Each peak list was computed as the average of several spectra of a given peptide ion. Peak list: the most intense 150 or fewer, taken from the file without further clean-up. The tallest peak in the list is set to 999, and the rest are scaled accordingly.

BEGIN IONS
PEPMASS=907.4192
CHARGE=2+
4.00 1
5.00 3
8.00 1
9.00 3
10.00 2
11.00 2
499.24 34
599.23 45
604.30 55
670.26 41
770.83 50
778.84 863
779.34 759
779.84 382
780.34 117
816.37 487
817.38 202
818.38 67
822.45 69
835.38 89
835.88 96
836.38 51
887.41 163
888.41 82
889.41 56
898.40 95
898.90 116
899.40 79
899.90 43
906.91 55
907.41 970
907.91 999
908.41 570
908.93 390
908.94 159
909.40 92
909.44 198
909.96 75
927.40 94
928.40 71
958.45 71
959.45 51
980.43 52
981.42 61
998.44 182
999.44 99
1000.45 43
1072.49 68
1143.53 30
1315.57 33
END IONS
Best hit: GSLPGSGDANAAPDSDNLR
Estimated confidence: 99%
Competing matches: -
Modifications: none | Molecular formula: C72H116N24O31 | Explained intensity: 92% | Bond coverage: 9 of 18 | Order not fixed by the main ion series: G1-S2, P4-S6, G7-D8, P13-D14, S15-R19
Fragment annotation:
907.91  p++ iso1
907.41  p++
778.84  y16++
779.34  y16++ iso1
908.41  p++ iso2
816.37  y7+
908.93  p++ iso3
779.84  y16++ iso2
817.38  y7+ iso1
998.44  b12+
887.41  y8+
780.34  y16++ iso3
898.90  p-NH3++
999.44  b12+ iso1
835.88  y17++ iso1
898.40  p-H2O++
927.40  b11+
909.40  b11-H2O+
835.38  y17++
888.41  y8+ iso1
899.40  p-NH3++ iso1
928.40  b11+ iso1
958.45  y9+
1072.49  y10+
818.38  y7+ iso2
981.42  b12-NH3+
889.41  y8+ iso2
604.30  y5+
980.43  b12-H2O+
959.45  y9+ iso1
836.38  y17++ iso2
1000.45  b12+ iso2
899.90  p-NH3++ iso2
499.24  b6+
1315.57  y13+
1143.53  y11+

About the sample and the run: In terms of species, the sample is from Zea mays. Fragmented by CID.